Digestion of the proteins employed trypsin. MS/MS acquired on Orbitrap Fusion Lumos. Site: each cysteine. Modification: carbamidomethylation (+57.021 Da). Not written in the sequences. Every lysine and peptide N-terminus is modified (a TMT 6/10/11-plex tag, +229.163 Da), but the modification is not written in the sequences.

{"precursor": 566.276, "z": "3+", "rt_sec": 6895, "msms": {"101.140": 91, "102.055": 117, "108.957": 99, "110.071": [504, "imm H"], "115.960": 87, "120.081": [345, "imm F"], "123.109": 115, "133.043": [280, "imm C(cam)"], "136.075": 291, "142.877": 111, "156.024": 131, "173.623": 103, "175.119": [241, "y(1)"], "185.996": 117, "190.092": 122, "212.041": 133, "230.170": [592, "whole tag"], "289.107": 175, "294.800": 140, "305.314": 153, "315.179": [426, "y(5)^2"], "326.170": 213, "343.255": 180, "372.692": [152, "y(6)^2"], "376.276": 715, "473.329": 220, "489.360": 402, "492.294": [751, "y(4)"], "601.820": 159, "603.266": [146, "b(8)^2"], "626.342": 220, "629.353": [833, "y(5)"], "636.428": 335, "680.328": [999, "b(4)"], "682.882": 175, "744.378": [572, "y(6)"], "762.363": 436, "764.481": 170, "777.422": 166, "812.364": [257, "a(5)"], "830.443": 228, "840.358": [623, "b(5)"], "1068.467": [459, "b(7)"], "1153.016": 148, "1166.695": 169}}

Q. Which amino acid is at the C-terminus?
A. Arginine, symbol R.

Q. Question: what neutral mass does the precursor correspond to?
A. 1695.806 Da, found by subtracting 1.00728 from the m/z and multiplying the difference by 3.

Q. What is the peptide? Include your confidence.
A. MGFDCIDHGFLR
ID confidence: confident

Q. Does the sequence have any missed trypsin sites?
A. Zero missed sites.

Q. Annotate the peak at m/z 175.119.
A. The m/z 175.119 peak is y(1), meaning the last residue (R), charge 1+.

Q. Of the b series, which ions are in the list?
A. b4, b5, b7 and b8.